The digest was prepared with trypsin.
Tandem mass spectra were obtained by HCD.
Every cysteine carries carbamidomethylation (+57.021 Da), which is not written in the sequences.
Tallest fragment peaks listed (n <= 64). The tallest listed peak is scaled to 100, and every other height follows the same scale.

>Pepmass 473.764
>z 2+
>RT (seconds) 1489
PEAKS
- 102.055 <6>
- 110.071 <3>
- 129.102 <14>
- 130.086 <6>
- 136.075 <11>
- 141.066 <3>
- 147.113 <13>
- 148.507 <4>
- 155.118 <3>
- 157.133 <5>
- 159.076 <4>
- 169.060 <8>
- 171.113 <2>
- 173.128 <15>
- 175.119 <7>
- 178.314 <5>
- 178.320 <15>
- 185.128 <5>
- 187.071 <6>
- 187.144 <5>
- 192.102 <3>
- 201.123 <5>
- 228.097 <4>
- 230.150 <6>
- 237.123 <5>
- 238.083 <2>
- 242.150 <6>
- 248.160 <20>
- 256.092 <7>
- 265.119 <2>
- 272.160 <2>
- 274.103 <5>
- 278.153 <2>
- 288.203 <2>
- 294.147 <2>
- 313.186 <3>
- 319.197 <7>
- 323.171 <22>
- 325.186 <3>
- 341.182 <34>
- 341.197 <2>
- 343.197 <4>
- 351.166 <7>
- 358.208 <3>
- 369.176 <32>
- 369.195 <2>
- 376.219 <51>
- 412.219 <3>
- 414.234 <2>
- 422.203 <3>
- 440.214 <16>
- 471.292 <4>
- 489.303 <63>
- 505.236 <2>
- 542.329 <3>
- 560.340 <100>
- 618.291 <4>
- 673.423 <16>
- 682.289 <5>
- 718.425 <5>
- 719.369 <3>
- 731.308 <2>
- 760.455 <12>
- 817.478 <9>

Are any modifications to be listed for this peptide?
The answer is no.

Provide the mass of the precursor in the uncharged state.
By the relation M = (m/z − 1.00728) × 2, M is 945.513 Da.

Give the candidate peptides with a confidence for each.
EGSLALGATK
Reliability: confident

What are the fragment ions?
y1 at 147.11 | y2 at 248.16 | y3 at 319.20 | y4 at 376.22 | y5 at 489.30 | y6 at 560.34 | y7 at 673.42 | y8 at 760.46 | y9 at 817.48 | b2 at 187.07 | b3 at 274.10 | y1-H2O at 129.10 | y1-NH3 at 130.09 | y2-H2O at 230.15 | y4-H2O at 358.21 | y5-H2O at 471.29 | y6-H2O at 542.33 | y6-NH3^2 at 272.16 | b2-H2O at 169.06 | b3-H2O at 256.09 | b4-H2O at 369.18 | b5-H2O at 440.21 | a1 at 102.06 | a2 at 159.08 | internal LA-CO at 157.13 | internal LG at 171.11 | internal SL-CO at 173.13 | internal LA at 185.13 | internal SL at 201.12 | internal ALG at 242.15 | internal ALGA at 313.19 | internal LGAT at 343.20

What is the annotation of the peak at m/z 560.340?
The m/z 560.340 peak is y6, meaning the last 6 residues (ALGATK), charge 1+.

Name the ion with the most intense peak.
The peak at m/z 560.340 comes from y6, that is, the last 6 residues (ALGATK), charge 1+.

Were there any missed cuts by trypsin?
No missed sites.

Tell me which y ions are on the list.
y1, y2, y3, y4, y5, y6, y7, y8 and y9.